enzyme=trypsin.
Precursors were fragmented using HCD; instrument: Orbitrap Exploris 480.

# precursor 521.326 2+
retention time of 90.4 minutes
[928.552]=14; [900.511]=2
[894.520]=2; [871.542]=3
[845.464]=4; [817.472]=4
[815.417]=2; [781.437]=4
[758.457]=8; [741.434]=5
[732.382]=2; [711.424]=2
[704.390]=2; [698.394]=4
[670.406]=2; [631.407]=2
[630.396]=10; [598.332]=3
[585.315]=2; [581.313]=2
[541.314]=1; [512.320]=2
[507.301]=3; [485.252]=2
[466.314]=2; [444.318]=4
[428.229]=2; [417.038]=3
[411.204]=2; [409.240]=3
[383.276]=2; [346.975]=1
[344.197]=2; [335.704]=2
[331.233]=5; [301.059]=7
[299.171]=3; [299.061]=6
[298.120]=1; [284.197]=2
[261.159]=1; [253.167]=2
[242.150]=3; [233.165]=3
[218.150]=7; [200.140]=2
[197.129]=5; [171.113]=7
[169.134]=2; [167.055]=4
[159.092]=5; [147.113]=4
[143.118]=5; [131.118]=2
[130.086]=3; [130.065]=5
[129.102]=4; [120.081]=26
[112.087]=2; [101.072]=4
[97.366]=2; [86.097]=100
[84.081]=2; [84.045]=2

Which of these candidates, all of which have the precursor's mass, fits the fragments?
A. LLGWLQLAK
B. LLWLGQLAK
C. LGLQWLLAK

Candidate C. Ion matches (b and y): 7 for A, 5 for B and 12 for C.

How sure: firm, 99%
Annotation: imm Q-NH3 = 84.045 | imm K-NH3 = 84.081 | imm L/I = 86.097 | imm Q = 101.072 | y1-H2O = 129.102 | y1-NH3 = 130.086 | a2 = 143.118 | y1 = 147.113 | imm W = 159.092 | b2 = 171.113 | y2-H2O = 200.140 | y2 = 218.150 | int. LQ = 242.150 | b3 = 284.197 | int. GLQ = 299.171 | y3 = 331.233 | int. LQW = 428.229 | y4 = 444.318 | int. GLQW = 485.252 | precursor-H2O++ = 512.320 | int. LQWL = 541.314 | b5-NH3 = 581.313 | b5 = 598.332 | y5 = 630.396 | b6 = 711.424 | y6-NH3 = 741.434 | y6 = 758.457 | y7 = 871.542 | y8 = 928.552